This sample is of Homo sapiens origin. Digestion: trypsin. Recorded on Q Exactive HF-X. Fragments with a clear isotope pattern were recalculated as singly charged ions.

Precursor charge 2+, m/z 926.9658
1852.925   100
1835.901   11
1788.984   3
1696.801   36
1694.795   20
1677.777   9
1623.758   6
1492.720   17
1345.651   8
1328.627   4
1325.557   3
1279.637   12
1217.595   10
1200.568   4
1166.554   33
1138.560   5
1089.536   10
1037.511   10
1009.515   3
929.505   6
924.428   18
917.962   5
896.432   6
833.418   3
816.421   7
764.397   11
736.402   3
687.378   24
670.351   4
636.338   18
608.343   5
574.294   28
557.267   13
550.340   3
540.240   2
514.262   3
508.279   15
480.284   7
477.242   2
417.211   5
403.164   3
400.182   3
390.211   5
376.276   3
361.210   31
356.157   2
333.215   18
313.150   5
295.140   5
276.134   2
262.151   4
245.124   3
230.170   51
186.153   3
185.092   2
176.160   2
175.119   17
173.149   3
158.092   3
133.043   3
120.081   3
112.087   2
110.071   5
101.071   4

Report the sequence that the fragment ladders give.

Given a precursor m/z of 926.9658 and a charge of 2+, the neutral mass equals 1851.917 Da.

y series, C-terminal end first, starting from the mass of water plus a proton (19.018):
y1 175.119: +156.101 = R
y2 262.151: +87.032 = S
y3 390.211: +128.060 = Q
y4 477.242: +87.031 = S
y5 574.294: +97.052 = P
y6 687.378: +113.084 = L/I
y7 816.421: +129.043 = E
y8 929.505: +113.084 = L/I
y9 1089.536: +160.031 = C(+57.02)
y10 1217.595: +128.059 = Q
y11 1345.651: +128.056 = Q
y12 1492.720: +147.069 = F
The last y ion falls 360.20 short of MH+, which corresponds to M with the terminal +229.16

Series: b; read from: N-terminus; start: a proton (1.007):
b1 361.210: +360.203 = M with the terminal +229.16
b2 508.279: +147.069 = F
b3 636.338: +128.059 = Q
b4 764.397: +128.059 = Q
b5 924.428: +160.031 = C(+57.02)
b6 1037.511: +113.083 = L/I
b7 1166.554: +129.043 = E
b8 1279.637: +113.083 = L/I

The matched peptide is [TMT6plex]-MFQQC[Carbamidomethyl]LELPSQSR, calculated mass 1851.917 Da. Note that the steps do not separate L from I.

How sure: high
Peaks accounted for: 175.12 y1, 262.15 y2, 390.21 y3, 477.24 y4, 574.29 y5, 687.38 y6, 816.42 y7, 929.51 y8, 1089.54 y9, 1217.60 y10, 1345.65 y11, 1492.72 y12, 361.21 b1, 508.28 b2, 636.34 b3, 764.40 b4, 924.43 b5, 1037.51 b6, 1166.55 b7, 1279.64 b8, 158.09 y1-NH3, 245.12 y2-NH3, 557.27 y5-NH3, 670.35 y6-NH3, 1200.57 y10-NH3, 1328.63 y11-NH3, 333.22 a1, 480.28 a2, 608.34 a3, 736.40 a4, 896.43 a5, 1009.52 a6, 1138.56 a7, 917.96 p-H2O^2, 1852.93 p, 185.09 internal-PS, 276.13 internal-FQ, 295.14 internal-PSQ-H2O, 313.15 internal-PSQ, 400.18 internal-PSQS, 403.16 internal-C[Carbamidomethyl]LE, 101.07 Q immonium, 112.09 R-NH3 immonium, 120.08 F immonium, 133.04 C(cam) immonium, 230.17 intact tag